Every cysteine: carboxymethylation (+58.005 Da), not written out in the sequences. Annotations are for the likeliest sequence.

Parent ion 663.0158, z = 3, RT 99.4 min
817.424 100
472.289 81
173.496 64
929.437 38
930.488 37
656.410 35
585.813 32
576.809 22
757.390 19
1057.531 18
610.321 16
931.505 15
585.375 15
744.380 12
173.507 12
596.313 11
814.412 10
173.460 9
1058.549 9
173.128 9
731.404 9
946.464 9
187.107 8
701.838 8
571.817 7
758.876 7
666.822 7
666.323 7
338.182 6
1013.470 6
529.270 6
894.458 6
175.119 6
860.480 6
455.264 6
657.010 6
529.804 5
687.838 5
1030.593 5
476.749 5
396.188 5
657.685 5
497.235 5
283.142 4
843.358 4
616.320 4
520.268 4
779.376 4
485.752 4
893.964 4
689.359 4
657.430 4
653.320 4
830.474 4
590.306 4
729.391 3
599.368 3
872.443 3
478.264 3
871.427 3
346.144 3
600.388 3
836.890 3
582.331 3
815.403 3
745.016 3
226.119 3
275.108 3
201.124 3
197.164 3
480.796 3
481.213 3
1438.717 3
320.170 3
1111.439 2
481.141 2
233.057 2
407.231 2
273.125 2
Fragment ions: -
Possible sequences: none found
Measured neutral mass: 1986.026 Da

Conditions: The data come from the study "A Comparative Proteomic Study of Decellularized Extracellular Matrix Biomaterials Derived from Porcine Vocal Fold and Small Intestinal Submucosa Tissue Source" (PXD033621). The biological source of the sample is Sus scrofa. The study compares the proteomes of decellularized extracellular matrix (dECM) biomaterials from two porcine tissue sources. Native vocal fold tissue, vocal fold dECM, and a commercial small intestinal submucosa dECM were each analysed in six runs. Experimental condition: material: vocal fold; treatment: native (not decellularized). Digestion was done with trypsin. Instrument used: Orbitrap Fusion.